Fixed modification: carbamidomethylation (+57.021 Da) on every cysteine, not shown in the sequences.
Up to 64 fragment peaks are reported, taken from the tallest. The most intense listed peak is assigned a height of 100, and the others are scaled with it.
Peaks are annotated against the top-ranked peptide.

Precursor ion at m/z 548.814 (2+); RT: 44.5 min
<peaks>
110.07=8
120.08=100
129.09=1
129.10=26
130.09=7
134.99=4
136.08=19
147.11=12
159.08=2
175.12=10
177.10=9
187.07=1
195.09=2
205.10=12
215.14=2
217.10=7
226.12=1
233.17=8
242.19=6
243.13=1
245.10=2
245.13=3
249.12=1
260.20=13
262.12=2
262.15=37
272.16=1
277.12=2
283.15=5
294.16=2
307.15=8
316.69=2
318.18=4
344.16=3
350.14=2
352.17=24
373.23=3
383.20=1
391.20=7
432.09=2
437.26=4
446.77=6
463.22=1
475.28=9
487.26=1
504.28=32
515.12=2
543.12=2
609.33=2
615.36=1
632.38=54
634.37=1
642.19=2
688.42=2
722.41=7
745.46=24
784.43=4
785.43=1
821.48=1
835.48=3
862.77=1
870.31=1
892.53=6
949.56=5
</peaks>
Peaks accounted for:
- 120.08: F immonium
- 175.12: y1
- 177.10: a2
- 205.10: b2
- 215.14: internal-LE-CO
- 242.19: internal-IK
- 243.13: internal-LE
- 245.13: y2-NH3
- 262.15: y2
- 316.69: y5++
- 318.18: internal-GFI
- 352.17: b3
- 373.23: y6++
- 391.20: y3
- 446.77: y7++
- 475.28: y8++
- 487.26: y4-NH3
- 504.28: y4
- 615.36: y5-NH3
- 632.38: y5
- 688.42: b6-H2O
- 745.46: y6
- 835.48: b7
- 892.53: y7
- 949.56: y8
Best candidate: FGFIKLESR, very strong, 99%
Modifications: none; Chemical formula: C52H81N13O13; Matched intensity: 68%; Source protein: Splicing factor, proline- and glutamine-rich (SFPQ, P23246); Taxon: Homo sapiens

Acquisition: This sample is of Homo sapiens origin. How were the ions fragmented? By HCD.